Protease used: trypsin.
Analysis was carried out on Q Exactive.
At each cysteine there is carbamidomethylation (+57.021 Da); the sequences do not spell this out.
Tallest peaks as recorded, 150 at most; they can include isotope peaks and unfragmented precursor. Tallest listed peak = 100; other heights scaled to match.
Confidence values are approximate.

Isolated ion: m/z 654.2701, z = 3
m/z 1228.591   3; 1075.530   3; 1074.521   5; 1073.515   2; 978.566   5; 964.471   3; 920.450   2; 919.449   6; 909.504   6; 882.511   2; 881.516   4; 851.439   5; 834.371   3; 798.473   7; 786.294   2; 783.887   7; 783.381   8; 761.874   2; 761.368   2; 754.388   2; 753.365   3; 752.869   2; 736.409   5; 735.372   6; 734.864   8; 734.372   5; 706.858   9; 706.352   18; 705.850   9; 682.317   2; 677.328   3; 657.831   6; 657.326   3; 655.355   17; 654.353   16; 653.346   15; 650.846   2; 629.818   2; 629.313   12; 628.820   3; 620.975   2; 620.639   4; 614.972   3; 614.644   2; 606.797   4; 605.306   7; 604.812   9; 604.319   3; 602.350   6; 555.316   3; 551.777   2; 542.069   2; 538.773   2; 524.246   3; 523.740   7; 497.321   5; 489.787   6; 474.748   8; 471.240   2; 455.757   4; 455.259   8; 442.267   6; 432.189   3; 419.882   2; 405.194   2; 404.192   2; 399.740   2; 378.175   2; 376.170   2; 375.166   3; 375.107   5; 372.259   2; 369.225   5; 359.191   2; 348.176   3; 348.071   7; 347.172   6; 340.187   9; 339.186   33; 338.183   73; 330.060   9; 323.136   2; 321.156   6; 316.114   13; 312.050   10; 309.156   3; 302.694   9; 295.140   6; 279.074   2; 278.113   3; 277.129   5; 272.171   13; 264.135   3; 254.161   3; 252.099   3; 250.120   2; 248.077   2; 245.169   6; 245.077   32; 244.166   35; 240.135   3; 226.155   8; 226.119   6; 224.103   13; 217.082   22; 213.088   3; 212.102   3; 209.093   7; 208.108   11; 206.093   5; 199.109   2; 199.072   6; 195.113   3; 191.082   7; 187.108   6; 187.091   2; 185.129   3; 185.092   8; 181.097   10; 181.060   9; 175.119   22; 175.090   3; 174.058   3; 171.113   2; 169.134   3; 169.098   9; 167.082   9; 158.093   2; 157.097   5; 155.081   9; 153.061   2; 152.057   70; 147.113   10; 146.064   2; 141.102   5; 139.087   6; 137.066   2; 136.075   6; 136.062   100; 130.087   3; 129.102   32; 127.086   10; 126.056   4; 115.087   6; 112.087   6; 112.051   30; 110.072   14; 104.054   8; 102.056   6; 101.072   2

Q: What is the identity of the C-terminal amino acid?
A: Lysine, symbol K.

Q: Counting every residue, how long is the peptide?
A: 17 residues.

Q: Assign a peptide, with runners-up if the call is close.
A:
* DEAMES[+79.9663]AAPT[+79.9663]PVTEKPK (confidence 99%)

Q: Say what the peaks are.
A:
- immonium E, 102.056
- immonium M, 104.054
- y1-H2O+, 129.102
- y1-NH3+, 130.087
- y1+, 147.113
- a2+, 217.082
- y2-H2O+, 226.155
- y2+, 244.166
- b2+, 245.077
- y2+ iso1, 245.169
- b3+, 316.114
- y3+, 372.259
- y7++, 399.740
- y9-H3PO4++, 489.787
- y9++, 538.773
- y5+, 602.350
- y7+, 798.473
- y8-H3PO4+, 881.516
- y9-H3PO4+, 978.566

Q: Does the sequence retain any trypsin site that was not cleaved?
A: No missed cleavages.

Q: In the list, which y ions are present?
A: y1, y2, y3, y5, y7 and y9.

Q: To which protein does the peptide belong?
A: Nucleoporin Nup159/Nup146 N-terminal domain-containing protein (NCU08604, Q7SDF8), residues 703 to 719.

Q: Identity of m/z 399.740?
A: What appears at m/z 399.740 is y7++, namely the last 7 residues (PVTEKPK), charge 2+.